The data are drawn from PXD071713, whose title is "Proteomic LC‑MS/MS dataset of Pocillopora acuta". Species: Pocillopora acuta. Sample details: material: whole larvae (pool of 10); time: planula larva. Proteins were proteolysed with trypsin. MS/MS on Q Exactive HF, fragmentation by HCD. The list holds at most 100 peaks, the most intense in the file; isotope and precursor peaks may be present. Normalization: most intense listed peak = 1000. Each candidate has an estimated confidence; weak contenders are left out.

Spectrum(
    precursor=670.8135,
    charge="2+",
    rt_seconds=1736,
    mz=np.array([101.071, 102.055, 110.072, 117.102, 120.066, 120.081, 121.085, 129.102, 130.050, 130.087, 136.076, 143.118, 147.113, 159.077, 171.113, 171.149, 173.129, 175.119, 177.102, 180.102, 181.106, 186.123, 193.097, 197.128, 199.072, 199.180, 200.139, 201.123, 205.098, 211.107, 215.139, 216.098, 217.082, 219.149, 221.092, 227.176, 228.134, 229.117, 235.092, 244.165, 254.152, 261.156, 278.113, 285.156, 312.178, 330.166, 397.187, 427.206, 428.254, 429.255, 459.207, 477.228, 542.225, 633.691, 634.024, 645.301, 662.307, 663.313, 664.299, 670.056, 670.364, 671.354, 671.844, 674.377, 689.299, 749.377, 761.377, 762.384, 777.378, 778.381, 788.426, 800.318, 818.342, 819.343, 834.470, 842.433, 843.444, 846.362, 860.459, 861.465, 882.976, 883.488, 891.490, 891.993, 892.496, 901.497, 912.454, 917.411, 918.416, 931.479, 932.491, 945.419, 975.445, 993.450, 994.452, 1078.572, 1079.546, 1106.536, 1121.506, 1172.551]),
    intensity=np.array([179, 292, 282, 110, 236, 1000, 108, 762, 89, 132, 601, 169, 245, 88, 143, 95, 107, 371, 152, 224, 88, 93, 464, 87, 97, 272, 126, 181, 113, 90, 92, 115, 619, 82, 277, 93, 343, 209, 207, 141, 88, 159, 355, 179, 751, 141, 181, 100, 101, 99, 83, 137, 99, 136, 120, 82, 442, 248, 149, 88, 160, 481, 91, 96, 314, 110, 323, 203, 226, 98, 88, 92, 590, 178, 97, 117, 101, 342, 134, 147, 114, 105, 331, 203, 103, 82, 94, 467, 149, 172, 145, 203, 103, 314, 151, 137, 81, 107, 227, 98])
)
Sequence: KAFDDSISELDT
Posterior probability: 99%
PTMs: none
Chemical formula: C57H89N13O24
Precursor mass error: -1.4 ppm
Share of listed intensity explained: 22%
Bond coverage: 6 of 11
Neutral mass: 1339.612 Da
Order taken from the database: K1-A2, F3-S6, S8-E9
Marked peaks: 102.055 (y1-H2O) | 120.066 (y1) | 120.081 (imm(F)) | 121.085 (imm(F) isotope) | 200.139 (b2) | 217.082 (y2-H2O) | 235.092 (y2) | 330.166 (y3-H2O) | 459.207 (y4-H2O) | 662.307 (precursor-NH3^2+) | 664.299 (b6) | 749.377 (a7) | 777.378 (b7) | 778.381 (b7 isotope) | 975.445 (b9-H2O) | 993.450 (b9) | 994.452 (b9 isotope) | 1106.536 (b10)